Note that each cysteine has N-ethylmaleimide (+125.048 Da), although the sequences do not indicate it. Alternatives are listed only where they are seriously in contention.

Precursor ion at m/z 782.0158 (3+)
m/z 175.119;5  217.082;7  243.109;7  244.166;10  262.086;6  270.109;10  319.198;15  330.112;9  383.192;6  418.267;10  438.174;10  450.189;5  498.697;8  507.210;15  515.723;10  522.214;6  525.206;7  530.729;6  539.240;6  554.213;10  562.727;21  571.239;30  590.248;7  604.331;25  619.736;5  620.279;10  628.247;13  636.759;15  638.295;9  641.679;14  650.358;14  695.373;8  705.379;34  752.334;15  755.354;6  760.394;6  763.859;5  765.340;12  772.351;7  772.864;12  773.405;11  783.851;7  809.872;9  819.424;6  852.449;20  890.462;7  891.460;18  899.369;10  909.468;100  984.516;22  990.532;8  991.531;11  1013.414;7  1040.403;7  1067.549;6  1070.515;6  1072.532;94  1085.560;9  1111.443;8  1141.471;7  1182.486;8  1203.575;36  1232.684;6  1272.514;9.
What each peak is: internal-ES 217.082, internal-NQ 243.109, internal-NM(ox) 262.086, y3 319.198, y4 418.267, b4 438.174, b8++ 450.189, b9-NH3++ 498.697, b9++ 507.210, b5 525.206, b10-NH3++ 562.727, b10++ 571.239, y6 604.331, b6-H2O 620.279, b11-NH3++ 628.247, b11++ 636.759, b6 638.295, y7 705.379, b7 752.334, y8 852.449, y9-H2O 891.460, b8 899.369, y9 909.468, b9 1013.414, y10 1072.532, b10 1141.471, y11 1203.575, b11 1272.514
Proposed sequence: GNHESINM(ox)NQMYGFTGEVTAK
P(correct): 99%
Lower-ranked matches: none found
Formula: C98H150N28O35S2 | Calculated mass: 2343.0260 Da | Mass error: -0.2 ppm | Matched intensity: 65% | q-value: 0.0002 | Source protein: protein-serine/threonine phosphatase (PpD3, Q9VH81) | Residues: 324-344 | Neutral mass: 2343.026 Da

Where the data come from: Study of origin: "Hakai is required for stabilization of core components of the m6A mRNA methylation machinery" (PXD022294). The specimen is from Drosophila melanogaster. Sample conditions: strain: S2R+; material: cells; silac mix: Hakai knockdown (heavy) vs lacZ control knockdown (light), forward. The digesting enzyme was trypsin. Instrument = Q Exactive Plus; fragmentation = HCD.